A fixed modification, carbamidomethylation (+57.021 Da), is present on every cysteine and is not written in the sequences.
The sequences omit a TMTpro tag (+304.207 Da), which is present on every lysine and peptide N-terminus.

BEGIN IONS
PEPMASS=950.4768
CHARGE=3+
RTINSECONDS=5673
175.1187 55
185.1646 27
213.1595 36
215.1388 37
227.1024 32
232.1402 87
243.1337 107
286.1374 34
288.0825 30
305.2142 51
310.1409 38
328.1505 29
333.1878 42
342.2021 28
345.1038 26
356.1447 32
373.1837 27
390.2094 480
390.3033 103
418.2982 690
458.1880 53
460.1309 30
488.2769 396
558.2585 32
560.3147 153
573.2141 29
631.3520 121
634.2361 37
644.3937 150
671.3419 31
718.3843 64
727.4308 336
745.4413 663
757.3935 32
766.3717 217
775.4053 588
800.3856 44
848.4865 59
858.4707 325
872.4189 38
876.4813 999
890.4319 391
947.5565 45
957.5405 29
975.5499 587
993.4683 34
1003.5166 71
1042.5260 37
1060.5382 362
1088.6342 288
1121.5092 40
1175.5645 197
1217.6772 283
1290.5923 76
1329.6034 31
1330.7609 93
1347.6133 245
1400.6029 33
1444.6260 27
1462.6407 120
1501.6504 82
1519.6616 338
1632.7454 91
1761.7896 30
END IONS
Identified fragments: 175.1187 [y1+ +R], 232.1402 [y2+ +G], 333.1878 [y3+ +T], 390.2094 [y4+ +G], 560.3147 [y6+ +AV], 631.3520 [y7+ +A], 718.3843 [y8+ +S], 775.4053 [y9+ +G], 890.4319 [y10+ +D], 1003.5166 [y11+ +L], 1060.5382 [y12+ +G], 1175.5645 [y13+ +D], 1290.5923 [y14+ +D], 1347.6133 [y15+ +G], 1462.6407 [y16+ +D], 1519.6616 [y17+ +G], 1632.7454 [y18+ +L], 1761.7896 [y19+ +E], 418.2982 [b1+ +I], 644.3937 [b3+ +PE], 745.4413 [b4+ +T], 876.4813 [b5+ +M], 975.5499 [b6+ +V], 1088.6342 [b7+ +L], 1217.6772 [b8+ +E], 1330.7609 [b9+ +L], 373.1837 [y4-NH3+], 757.3935 [y9-H2O+], 872.4189 [y10-H2O+], 1042.5260 [y12-H2O+], 1329.6034 [y15-H2O+], 1444.6260 [y16-H2O+], 1501.6504 [y17-H2O+], 727.4308 [b4-H2O+], 858.4707 [b5-H2O+], 957.5405 [b6-H2O+], 390.3033 [a1+], 848.4865 [a5+], 947.5565 [a6+], 185.1646 [internal VL-CO], 213.1595 [internal VL], 215.1388 [internal LE-CO], 227.1024 [internal PE], 243.1337 [internal LE], 286.1374 [internal LGD], 288.0825 [internal DGD], 310.1409 [internal PET-H2O], 328.1505 [internal PET], 342.2021 [internal VLE], 345.1038 [internal GDGD], 558.2585 [internal PETMV], 671.3419 [internal PETMVL], 305.2142 [tag ion]
Match: IPETMVLELGDGDDGLDGSAAVGTGR, 99%
Elemental formula: C113[13C]7H198N30[15N]2O45S
Monoisotopic mass: 2848.4085 Da
Precursor error: +0.0 ppm
Backbone bonds with an ion: 23 of 25
Neutral mass: 2848.409 Da
Stretches of unproven order: P2-E3, A21-V22

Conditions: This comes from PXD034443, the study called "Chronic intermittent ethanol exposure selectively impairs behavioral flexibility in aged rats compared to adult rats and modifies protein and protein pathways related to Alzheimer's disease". The sample analysed here came from Rattus norvegicus. The sample: material: hippocampus; time: young adult (8 weeks old at start); tmt mix: ethanol gavage and water gavage rats; fraction: 15. The protein sample was treated with trypsin for digestion. Instrument used: Q Exactive HF.